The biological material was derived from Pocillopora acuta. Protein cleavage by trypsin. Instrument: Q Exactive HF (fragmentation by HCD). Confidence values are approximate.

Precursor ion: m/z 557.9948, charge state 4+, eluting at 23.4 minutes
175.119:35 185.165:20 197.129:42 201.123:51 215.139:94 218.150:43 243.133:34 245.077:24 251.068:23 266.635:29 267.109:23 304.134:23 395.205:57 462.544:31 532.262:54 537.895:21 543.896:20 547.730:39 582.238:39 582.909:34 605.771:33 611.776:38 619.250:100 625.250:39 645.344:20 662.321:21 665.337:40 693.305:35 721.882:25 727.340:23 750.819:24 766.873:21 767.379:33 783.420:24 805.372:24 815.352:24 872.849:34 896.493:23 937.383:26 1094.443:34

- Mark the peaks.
  a2 215.139
y3 395.205
y4 532.262
y14^3 625.250
y8^2 547.730
y13^3 582.238
y9^2 611.776
y1 175.119
y10^2 693.305
y13^2 872.849
b2 243.133
y8 1094.443
y10^3 462.544
y4^2 266.635
y14^2 937.383
y6 805.372
y11^2 750.819
int(ED) 245.077
y12^2 815.352
y12^3 543.896
y5 645.344

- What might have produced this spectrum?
  - ELIEDEDYKC(cam)EC(cam)LHGYR (prob. 0.99)

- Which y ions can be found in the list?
  y1, y3, y4, y5, y6, y8, y9, y10, y11, y12, y13 and y14.